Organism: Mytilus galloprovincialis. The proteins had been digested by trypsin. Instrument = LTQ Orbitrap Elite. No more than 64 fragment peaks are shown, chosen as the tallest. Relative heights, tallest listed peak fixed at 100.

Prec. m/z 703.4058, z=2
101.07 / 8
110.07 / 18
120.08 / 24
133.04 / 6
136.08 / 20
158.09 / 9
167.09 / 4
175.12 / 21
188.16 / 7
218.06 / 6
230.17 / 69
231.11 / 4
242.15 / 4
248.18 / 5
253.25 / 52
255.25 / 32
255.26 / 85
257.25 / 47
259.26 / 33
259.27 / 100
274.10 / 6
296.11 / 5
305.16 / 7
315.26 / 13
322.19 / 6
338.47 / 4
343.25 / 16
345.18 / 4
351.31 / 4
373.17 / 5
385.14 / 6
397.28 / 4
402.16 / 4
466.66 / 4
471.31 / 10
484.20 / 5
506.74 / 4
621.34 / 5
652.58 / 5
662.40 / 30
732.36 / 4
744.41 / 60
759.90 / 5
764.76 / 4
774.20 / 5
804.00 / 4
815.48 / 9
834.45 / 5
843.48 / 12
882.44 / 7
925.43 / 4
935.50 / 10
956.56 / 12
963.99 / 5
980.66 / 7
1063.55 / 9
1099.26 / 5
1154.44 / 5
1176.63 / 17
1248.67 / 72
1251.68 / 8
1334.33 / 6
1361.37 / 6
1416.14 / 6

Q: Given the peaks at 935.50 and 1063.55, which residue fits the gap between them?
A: The interval measures 128.05 and matches glutamine (Q), residue mass 128.06.

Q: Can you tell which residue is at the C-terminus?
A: Arginine [R].

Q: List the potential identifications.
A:
  (tmt)-LQTGDVIQFR (very high, 99%)

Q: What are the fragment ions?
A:
101.07,immonium Q
120.08,immonium F
158.09,y1-NH3
175.12,y1
230.17,intact tag
274.10,internal-TGD
305.16,y2-NH3
315.26,a1
322.19,y2
343.25,b1
373.17,internal-TGDV
402.16,internal-QTGD
471.31,b2
662.40,y5
744.41,b5
815.48,a6
834.45,y7
843.48,b6
935.50,y8
956.56,b7
1063.55,y9

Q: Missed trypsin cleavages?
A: Zero missed sites.